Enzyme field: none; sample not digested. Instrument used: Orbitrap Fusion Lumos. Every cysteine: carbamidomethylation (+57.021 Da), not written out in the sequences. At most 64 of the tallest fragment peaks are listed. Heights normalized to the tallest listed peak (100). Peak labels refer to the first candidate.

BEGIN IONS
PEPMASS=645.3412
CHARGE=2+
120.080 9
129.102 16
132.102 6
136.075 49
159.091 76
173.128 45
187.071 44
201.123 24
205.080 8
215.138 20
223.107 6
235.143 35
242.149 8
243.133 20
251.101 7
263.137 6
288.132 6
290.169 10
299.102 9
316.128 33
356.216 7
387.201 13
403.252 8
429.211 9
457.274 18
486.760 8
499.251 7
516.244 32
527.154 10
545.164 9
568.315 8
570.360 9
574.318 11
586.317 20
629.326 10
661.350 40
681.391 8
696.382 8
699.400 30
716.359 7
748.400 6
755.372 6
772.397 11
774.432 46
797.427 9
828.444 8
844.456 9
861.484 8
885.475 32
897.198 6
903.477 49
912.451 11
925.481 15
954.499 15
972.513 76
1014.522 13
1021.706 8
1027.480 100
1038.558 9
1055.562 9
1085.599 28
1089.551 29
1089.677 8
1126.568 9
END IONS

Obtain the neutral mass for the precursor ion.
1288.668 Da, calculated as (m/z − 1.00728) × 2.

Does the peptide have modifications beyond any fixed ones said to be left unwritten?
No modification to report.

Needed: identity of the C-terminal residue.
The residue is glycine (G).

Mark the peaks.
159.09 [imm W]; 972.51 [b8]; 903.48 [y8]; 774.43 [y7]; 173.13 [a2]; 187.07 [y2-H2O]; 661.35 [y6]; 316.13 [int. WE]; 516.24 [b4]; 1089.55 [y9]; 1085.60 [b9]; 201.12 [b2]; 243.13 [int. EI]; 215.14 [int. EI-CO]; 457.27 [int. ISKQ]; 954.50 [b8-H2O]; 387.20 [b3]; 574.32 [y5]; 629.33 [b5]; 429.21 [int. LWE]; 844.46 [b7]; 205.08 [y2]; 242.15 [int. QI]; 486.76 [b8^2+]; 716.36 [b6]; 288.13 [int. WE-CO]

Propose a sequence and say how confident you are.
SLWEISKQIEG, confident

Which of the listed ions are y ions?
y2, y5, y6, y7, y8 and y9.